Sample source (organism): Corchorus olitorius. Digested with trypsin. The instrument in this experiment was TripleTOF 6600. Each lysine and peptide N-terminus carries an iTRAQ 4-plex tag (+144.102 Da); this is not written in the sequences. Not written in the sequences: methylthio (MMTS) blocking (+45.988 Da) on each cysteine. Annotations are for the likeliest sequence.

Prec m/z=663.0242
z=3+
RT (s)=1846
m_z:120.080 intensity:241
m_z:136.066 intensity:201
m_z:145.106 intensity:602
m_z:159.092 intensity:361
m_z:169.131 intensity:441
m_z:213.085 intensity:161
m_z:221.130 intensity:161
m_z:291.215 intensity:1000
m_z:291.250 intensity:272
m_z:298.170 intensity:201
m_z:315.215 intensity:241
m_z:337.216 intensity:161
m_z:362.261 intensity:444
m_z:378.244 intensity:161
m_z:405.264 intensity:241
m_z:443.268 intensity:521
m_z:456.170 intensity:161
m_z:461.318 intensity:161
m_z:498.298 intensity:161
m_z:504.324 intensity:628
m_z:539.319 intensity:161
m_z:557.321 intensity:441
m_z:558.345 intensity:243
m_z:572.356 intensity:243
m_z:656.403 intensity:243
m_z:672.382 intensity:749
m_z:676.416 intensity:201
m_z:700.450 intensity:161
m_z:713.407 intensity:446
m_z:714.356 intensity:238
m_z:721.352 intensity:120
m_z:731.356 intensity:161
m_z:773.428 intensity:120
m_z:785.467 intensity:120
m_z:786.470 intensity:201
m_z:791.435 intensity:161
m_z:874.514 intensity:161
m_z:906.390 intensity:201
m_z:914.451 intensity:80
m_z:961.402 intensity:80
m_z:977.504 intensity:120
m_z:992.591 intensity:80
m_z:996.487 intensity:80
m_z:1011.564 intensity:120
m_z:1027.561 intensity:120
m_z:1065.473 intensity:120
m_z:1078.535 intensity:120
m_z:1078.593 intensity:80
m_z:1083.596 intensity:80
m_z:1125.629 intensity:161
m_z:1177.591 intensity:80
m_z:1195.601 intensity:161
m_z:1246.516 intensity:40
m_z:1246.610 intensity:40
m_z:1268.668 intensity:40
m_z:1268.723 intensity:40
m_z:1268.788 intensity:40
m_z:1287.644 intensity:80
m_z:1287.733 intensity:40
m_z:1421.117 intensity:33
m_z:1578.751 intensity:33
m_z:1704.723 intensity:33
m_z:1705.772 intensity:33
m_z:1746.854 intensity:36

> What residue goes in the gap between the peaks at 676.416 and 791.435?
Subtraction gives 115.019, which matches the residue mass of aspartate (D) (115.027).

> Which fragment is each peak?
291.215 → y1+ +K
461.318 → y3+ +VA
676.416 → y5+ +NT
791.435 → y6+ +D
977.504 → y7+ +W
443.268 → b3+ +AQV
557.321 → b4+ +N
713.407 → b6+ +VG
773.428 → y6-H2O+
159.092 → Imm-W

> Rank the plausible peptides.
AQVNVGPVTWDNTVAK
How sure: probable
Alternative assignments: none

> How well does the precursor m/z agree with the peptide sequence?
m/z calculated: 663.0332. Resulting error: -13.6 ppm.

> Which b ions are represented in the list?
b3, b4 and b6.

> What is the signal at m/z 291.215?
m/z 291.215 is y1+: the last residue (K), charge 1+.

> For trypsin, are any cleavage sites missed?
Zero.